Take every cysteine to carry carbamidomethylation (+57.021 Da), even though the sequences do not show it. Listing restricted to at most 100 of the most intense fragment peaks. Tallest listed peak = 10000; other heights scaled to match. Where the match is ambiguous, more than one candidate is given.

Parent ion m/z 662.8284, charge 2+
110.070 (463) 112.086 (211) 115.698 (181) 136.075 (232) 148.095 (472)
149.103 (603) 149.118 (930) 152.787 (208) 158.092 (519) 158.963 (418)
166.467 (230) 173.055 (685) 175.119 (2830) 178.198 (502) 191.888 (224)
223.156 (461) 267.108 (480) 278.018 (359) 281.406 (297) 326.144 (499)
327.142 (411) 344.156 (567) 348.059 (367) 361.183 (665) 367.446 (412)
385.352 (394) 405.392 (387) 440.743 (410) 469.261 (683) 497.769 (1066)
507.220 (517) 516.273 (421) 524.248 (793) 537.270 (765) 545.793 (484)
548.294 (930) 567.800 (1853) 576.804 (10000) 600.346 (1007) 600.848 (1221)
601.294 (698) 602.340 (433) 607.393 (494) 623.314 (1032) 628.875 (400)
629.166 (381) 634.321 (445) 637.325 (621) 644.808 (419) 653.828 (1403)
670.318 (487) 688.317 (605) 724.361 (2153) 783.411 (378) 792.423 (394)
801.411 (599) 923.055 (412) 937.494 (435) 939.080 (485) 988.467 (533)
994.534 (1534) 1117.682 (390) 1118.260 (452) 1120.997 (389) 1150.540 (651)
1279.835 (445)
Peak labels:
y11++ 576.804
y1 175.119
y6 724.361
y11-H2O++ 567.800
y9 994.534
precursor-H2O++ 653.828
y9++ 497.769
y10++ 548.294
y4 524.248
b7 601.294
b2 173.055
y8++ 469.261
y3 361.183
b12 1150.540
y5 637.325
b8 688.317
b9 801.411
y3-NH3 344.156
y1-NH3 158.092
y4-NH3 507.220
b8-H2O 670.318
y12++ 634.321
y7++ 440.743
Y immonium 136.075
R-NH3 immonium 112.086
Call: GDGTGGK[Dimethyl]SIYGER
Confidence in the match: highly likely, 90%
Lower-ranked matches: none found
Calculated monoisotopic mass: 1323.6419 Da
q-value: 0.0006
Protein match: Peptidyl-prolyl cis-trans isomerase B (Ppib, P24369)
Species: Mus musculus
Observed mass: 1323.642 Da
Order taken from the database: G11-E12

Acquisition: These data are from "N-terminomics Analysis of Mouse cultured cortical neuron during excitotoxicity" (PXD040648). The sample comes from Mus musculus. Sample conditions: strain: C57BL/6; material: primary cortical neurons (embryonic, 7 days in vitro); medium: neurobasal medium with B27; extract: N-terminal peptide enrichment (TAILS); fraction: fraction 1. Enzymatic digestion was performed using trypsin. Spectra were acquired by HCD fragmentation; the instrument was LTQ Orbitrap.